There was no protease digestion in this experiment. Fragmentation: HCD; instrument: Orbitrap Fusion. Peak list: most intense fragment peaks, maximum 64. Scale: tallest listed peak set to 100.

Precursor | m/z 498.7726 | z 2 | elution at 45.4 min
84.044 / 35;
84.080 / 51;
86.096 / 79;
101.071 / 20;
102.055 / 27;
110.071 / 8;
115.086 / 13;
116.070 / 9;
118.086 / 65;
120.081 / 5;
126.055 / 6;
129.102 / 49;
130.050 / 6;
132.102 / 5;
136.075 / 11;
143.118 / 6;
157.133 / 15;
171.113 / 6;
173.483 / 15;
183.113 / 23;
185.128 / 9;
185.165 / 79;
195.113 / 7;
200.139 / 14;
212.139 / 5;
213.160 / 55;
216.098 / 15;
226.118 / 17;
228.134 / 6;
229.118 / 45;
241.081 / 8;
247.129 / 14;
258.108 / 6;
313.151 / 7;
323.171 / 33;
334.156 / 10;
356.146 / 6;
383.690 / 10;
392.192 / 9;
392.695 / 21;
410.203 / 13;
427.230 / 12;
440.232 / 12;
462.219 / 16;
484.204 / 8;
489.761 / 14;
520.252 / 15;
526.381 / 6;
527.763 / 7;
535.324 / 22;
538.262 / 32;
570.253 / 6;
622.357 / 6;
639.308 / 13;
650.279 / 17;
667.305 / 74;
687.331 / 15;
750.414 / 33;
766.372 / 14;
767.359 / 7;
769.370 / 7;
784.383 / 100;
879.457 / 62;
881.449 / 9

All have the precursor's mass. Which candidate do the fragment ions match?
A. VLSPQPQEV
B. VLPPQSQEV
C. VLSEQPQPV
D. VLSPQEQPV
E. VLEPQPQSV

B

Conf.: 99%
Peak labels: Imm-E-H2O (84.044), Imm-L/I (86.096), Imm-Q (101.071), Imm-E (102.055), y1 (118.086), a2 (185.165), PP internal (195.113), b2 (213.160), QS internal (216.098), PQ internal (226.118), y2-H2O (229.118), y2 (247.129), QE internal (258.108), PQS internal (313.151), PPQ internal (323.171), PPQS internal (410.203), y4 (462.219), prec-H2O(2+) (489.761), b5 (535.324), PPQSQ internal (538.262), PQSQE internal (570.253), b6 (622.357), PPQSQE internal (667.305), y6 (687.331), b7 (750.414), y7-H2O (766.372), y7-NH3 (767.359), y7 (784.383), b8 (879.457)